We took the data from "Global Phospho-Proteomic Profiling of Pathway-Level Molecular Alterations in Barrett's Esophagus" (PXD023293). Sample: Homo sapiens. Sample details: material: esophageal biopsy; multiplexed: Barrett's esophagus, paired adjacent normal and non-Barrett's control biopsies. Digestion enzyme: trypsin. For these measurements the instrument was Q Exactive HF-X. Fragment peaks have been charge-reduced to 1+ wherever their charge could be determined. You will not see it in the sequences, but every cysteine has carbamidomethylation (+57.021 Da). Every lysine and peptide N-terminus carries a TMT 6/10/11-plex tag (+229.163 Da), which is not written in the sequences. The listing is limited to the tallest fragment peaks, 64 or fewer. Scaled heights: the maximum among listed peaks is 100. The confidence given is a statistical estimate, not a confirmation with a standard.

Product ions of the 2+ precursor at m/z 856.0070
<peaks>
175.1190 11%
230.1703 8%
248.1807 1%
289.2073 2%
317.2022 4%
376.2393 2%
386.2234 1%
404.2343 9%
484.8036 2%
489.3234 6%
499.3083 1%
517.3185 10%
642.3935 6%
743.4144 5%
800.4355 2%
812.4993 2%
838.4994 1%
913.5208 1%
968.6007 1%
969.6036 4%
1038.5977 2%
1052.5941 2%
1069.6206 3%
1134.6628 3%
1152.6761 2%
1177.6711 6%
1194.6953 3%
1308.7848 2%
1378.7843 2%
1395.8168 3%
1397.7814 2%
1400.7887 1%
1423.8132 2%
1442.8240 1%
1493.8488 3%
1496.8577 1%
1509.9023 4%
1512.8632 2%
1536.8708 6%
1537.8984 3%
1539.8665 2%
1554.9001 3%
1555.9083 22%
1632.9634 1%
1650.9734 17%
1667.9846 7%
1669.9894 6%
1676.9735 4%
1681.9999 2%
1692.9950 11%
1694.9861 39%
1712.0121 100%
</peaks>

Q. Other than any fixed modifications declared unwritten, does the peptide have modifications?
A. No modification to report.

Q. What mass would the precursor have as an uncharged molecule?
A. 1709.999 Da, obtained as 2 × (m/z − 1.00728).

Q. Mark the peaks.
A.
  175.1190 y1
  230.1703 cleaved tag
  289.2073 a1
  317.2022 b1
  376.2393 a2
  386.2234 b2-H2O
  404.2343 b2
  484.8036 y9++
  489.3234 a3
  499.3083 b3-H2O
  517.3185 b3
  642.3935 y6
  743.4144 b5
  800.4355 b6
  913.5208 b7
  968.6007 y9
  1052.5941 b8-NH3
  1069.6206 b8
  1177.6711 y11-NH3
  1194.6953 y11
  1395.8168 a12
  1423.8132 b12

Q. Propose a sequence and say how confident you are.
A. SSLPEGIRPGTVLR [99%]

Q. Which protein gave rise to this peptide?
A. Galectin-7 (LGALS7, P47929), residues 8 to 21.

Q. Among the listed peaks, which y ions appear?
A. y1, y6, y9 and y11.

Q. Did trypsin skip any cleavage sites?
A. No, none.